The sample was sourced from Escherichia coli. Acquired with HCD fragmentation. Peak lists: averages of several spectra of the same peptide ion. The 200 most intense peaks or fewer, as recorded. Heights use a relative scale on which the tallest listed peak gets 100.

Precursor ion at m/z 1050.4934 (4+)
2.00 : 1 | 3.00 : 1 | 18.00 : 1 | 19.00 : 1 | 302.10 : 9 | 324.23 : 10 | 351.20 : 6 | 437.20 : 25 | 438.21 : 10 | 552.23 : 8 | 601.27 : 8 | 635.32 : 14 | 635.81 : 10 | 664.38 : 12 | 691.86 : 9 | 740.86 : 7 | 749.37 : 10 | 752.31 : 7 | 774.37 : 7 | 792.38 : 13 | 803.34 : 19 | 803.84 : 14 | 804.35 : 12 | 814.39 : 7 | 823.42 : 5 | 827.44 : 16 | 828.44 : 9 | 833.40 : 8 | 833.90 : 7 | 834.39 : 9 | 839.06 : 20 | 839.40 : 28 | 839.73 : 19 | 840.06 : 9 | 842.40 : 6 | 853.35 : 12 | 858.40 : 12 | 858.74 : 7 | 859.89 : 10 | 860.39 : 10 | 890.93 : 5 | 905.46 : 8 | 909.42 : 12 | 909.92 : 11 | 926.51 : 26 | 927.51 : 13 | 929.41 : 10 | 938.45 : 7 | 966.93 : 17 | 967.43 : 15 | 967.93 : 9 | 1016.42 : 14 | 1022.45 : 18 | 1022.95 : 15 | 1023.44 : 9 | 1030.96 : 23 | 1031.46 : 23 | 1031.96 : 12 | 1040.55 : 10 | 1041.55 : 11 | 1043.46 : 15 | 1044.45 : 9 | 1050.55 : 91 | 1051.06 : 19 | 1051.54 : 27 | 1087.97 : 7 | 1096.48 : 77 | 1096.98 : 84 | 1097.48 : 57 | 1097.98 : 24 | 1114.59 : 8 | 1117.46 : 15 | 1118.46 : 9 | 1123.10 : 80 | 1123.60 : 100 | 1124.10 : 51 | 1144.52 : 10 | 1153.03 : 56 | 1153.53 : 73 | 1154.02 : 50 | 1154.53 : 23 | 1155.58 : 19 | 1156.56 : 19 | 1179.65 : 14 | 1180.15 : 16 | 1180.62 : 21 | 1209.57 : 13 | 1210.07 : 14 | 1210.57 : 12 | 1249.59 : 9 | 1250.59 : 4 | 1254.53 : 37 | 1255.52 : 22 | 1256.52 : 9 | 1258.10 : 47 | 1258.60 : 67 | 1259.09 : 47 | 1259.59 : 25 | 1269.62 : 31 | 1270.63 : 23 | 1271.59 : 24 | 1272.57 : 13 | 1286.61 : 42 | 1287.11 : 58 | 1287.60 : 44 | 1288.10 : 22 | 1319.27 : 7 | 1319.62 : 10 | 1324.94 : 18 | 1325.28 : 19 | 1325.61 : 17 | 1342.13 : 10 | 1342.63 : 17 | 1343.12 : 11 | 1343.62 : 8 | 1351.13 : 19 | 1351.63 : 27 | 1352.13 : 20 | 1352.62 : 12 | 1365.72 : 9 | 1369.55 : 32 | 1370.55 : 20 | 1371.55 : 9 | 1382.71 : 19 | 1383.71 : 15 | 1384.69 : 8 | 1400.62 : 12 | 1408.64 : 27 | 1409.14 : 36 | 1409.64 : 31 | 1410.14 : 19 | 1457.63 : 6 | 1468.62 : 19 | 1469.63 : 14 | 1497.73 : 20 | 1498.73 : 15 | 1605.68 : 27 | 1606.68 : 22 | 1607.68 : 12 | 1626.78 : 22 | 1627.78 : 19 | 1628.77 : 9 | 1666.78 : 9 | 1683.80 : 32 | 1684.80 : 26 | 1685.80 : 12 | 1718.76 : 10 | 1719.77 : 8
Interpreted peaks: {"437.20": "y3", "552.23": "y4", "752.31": "y6", "853.35": "y7", "1016.42": "y8", "1117.46": "y9", "1254.53": "y10", "1369.55": "y11", "1468.62": "y12", "1605.68": "y13", "803.34": "y13 2+", "1718.76": "y14", "859.89": "y14 2+", "909.42": "y15 2+", "966.93": "y16 2+", "1030.96": "y17 2+", "1096.48": "y18 2+", "1153.03": "y19 2+", "1209.57": "y20 2+", "1258.10": "y21 2+", "839.06": "y21 3+", "1286.61": "y22 2+", "1351.13": "y23 2+", "1408.64": "y24 2+", "1324.94": "y35 3+", "664.38": "b7", "827.44": "b8", "926.51": "b9", "1156.56": "b11", "814.39": "b15 2+", "1022.45": "y17-NH3 2+", "1087.97": "y18-NH3 2+", "1144.52": "y19-NH3 2+", "1249.59": "y21-NH3 2+", "1342.13": "y23-H2O 2+", "740.86": "b14-H2O 2+", "1666.78": "b16-H2O", "834.39": "b16-NH3 2+", "302.10": "internal-DEG", "324.23": "internal-PII", "438.21": "y3 iso1", "803.84": "y13 2+ iso1", "804.35": "y13 2+ iso2", "828.44": "b8 iso1", "839.40": "y21 3+ iso1", "839.73": "y21 3+ iso2", "840.06": "y21 3+ iso3", "860.39": "y14 2+ iso1", "909.92": "y15 2+ iso1", "927.51": "b9 iso1", "967.43": "y16 2+ iso1", "967.93": "y16 2+ iso2", "1022.95": "y17-NH3 2+ iso1", "1031.46": "y17 2+ iso1", "1031.96": "y17 2+ iso2", "1096.98": "y18 2+ iso1", "1097.48": "y18 2+ iso2", "1097.98": "y18 2+ iso3", "1118.46": "y9 iso1", "1153.53": "y19 2+ iso1", "1154.02": "y19 2+ iso2", "1154.53": "y19 2+ iso3", "1210.07": "y20 2+ iso1", "1210.57": "y20 2+ iso2", "1255.52": "y10 iso1", "1256.52": "y10 iso2", "1258.60": "y21 2+ iso1", "1259.09": "y21 2+ iso2", "1259.59": "y21 2+ iso3", "1287.11": "y22 2+ iso1", "1287.60": "y22 2+ iso2", "1288.10": "y22 2+ iso3", "1325.28": "y35 3+ iso1", "1325.61": "y35 3+ iso2", "1342.63": "y23-H2O 2+ iso1", "1343.12": "y23-H2O 2+ iso2", "1343.62": "y23-H2O 2+ iso3", "1351.63": "y23 2+ iso1", "1352.13": "y23 2+ iso2", "1352.62": "y23 2+ iso3", "1370.55": "y11 iso1", "1371.55": "y11 iso2", "1409.14": "y24 2+ iso1", "1409.64": "y24 2+ iso2", "1410.14": "y24 2+ iso3", "1469.63": "y12 iso1", "1606.68": "y13 iso1", "1607.68": "y13 iso2", "1719.77": "y14 iso1"}
Proposed peptide: IIGATAHYVN[Deamidated]DNLDEGPIIMQDVIHVDHTYTAEDMMR 0.60; IIGATAHYVNDN[Deamidated]LDEGPIIMQDVIHVDHTYTAEDMMR 0.40
Localization is not certain.